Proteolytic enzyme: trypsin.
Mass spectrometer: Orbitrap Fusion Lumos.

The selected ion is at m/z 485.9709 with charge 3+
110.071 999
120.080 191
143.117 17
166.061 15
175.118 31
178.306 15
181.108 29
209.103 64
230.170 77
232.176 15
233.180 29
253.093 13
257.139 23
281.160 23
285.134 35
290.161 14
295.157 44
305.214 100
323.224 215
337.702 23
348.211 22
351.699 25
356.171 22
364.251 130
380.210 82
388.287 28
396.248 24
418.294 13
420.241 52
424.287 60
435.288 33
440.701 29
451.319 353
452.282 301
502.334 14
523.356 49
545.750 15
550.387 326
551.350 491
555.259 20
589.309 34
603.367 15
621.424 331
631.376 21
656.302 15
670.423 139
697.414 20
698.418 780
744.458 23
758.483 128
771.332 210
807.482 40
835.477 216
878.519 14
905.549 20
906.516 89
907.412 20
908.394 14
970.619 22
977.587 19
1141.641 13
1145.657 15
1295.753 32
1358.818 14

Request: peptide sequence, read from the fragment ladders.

The precursor ion (m/z 485.9709, charge 3+) has a neutral mass of 1454.891 Da.

y series, C-terminal end first, starting from the mass of water plus a proton (19.018):
y1 451.319: +432.301 = K(+304.21)
y2 550.387: +99.068 = V
y3 621.424: +71.037 = A
y4 758.483: +137.059 = H
y5 905.549: +147.066 = F
How far from the last y ion to MH+? 550.35 = possibly F + V, after taking off the terminal +304.21

From the N-terminus, the b series, with one proton (1.007) as its origin:
b1 452.282: +451.275 = F with the terminal +304.21
b2 551.350: +99.068 = V
b3 698.418: +147.068 = F
b4 835.477: +137.059 = H
b5 906.516: +71.039 = A
Step from the final b ion to the whole peptide (MH+ - H2O): 531.37 = possibly K(+304.21) + V

This spectrum was matched to (+304.21)-FVFHAVK(+304.21), which has a computed mass of 1454.890 Da.

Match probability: 99%
Assigned peaks: 110.071 H immonium | 120.080 F immonium | 181.108 internal HA-CO | 209.103 internal HA | 257.139 internal FH-CO | 285.134 internal FH | 305.214 whole tag | 356.171 internal FHA | 424.287 a1 | 451.319 y1 | 452.282 b1 | 523.356 a2 | 550.387 y2 | 551.350 b2 | 621.424 y3 | 670.423 a3 | 698.418 b3 | 758.483 y4 | 807.482 a4 | 835.477 b4 | 878.519 a5 | 905.549 y5 | 906.516 b5